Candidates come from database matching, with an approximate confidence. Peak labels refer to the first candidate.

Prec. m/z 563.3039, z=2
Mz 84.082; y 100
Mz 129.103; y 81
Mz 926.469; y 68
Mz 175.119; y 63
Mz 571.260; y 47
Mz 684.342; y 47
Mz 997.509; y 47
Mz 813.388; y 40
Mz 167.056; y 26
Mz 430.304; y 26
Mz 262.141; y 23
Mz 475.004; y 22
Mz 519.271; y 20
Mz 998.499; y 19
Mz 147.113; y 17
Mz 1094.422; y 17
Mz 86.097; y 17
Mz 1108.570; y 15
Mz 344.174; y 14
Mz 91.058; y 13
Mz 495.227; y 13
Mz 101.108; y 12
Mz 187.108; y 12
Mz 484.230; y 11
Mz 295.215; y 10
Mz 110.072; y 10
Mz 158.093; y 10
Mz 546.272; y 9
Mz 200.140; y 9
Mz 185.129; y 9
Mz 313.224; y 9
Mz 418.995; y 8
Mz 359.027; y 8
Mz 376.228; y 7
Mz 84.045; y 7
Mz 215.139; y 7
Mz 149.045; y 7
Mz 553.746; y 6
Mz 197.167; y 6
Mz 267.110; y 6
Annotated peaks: y1 +R (175.119); y4 +GHD (484.230); y5 +S (571.260); y6 +L (684.342); y7 +E (813.388); y8 +L (926.469); y9 +A (997.509); b2 +KA (200.140); b3 +L (313.224); y1-NH3 (158.093); b3-H2O (295.215); a1 (101.108); AL internal (185.129); imm E-H2O (84.045); imm K-NH3 (84.082); imm L/I (86.097); imm H (110.072)
Assignment: KALELSGHDR
ID confidence: 0.99
Mods: none | Mass error: -0.5 ppm | Cleavages seen: 7 of 9 | Order taken from the database: G7-D9

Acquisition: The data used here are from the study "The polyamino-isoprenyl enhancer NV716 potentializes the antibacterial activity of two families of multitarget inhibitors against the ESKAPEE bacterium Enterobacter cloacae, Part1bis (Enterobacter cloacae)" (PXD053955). The sample material stems from Enterobacter cloacae. Sample details: strain: ATCC 23355; material: cell lysate; extract: streptavidin enrichment of click-labelled proteins. The enzyme used for digestion was trypsin. Instrument for these spectra: Q Exactive Plus. Charge deconvolution was applied to those fragments whose charge was readable.